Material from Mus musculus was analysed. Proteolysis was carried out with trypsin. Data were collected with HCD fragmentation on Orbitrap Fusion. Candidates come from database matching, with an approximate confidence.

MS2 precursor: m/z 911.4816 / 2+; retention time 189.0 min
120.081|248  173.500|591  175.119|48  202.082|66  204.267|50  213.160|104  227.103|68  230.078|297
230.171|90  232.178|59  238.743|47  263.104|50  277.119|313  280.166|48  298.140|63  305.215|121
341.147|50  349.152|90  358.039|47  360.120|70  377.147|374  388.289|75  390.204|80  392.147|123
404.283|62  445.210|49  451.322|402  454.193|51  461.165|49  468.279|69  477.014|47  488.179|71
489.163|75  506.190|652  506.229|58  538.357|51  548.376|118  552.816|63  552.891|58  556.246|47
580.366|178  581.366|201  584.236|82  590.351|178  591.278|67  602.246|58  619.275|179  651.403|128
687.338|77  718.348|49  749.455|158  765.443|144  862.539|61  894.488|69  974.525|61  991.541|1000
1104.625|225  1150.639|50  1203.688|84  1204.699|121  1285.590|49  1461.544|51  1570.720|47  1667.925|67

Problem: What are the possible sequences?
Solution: NDFEIVLPENAEK[TMTpro]
Confidence in the match: 0.99
Other candidates: -

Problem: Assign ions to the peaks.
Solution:
120.081,Imm-F
202.082,a2
213.160,int(IV)
227.103,int(PE)
230.078,b2
263.104,int(DF)
277.119,int(FE)
305.215,intact tag
341.147,int(PEN)
349.152,a3
360.120,b3-17
377.147,b3
390.204,int(FEI)
392.147,int(DFE)
451.322,y1
488.179,b4-18
489.163,b4-17
506.190,b4
552.816,y7^2
580.366,y2
591.278,a5
602.246,b5-17
619.275,b5
651.403,y3
718.348,b6
765.443,y4
894.488,y5
991.541,y6
1104.625,y7
1203.688,y8
1204.699,y8 isotope